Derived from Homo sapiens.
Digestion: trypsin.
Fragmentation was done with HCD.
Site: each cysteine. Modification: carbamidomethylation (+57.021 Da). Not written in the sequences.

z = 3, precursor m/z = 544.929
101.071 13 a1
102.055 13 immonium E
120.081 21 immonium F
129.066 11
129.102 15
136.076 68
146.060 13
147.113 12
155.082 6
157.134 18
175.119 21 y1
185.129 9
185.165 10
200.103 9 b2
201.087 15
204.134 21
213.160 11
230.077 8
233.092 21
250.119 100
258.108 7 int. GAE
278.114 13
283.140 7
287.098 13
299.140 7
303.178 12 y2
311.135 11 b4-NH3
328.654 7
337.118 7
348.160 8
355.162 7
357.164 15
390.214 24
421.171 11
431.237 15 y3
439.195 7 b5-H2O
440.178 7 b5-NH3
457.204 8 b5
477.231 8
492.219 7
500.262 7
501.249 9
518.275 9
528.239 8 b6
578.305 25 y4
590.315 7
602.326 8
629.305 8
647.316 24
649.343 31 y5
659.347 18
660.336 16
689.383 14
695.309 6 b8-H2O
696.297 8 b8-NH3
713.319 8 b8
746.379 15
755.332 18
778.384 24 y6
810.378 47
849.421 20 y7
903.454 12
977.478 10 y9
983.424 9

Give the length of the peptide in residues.
16 residues.

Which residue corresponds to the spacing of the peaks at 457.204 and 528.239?
Peak-to-peak difference 71.035; matches alanine (A), residue mass 71.037.

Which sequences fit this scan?
QAGAEAQGAAEAFQQR
How sure: 0.99

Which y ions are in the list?
y1, y2, y3, y4, y5, y6, y7 and y9.

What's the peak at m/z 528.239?
For m/z 528.239, the assignment is b6: the first 6 residues (QAGAEA), charge 1+.

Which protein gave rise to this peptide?
Villin-like protein (VILL, O15195), residues 67 to 82.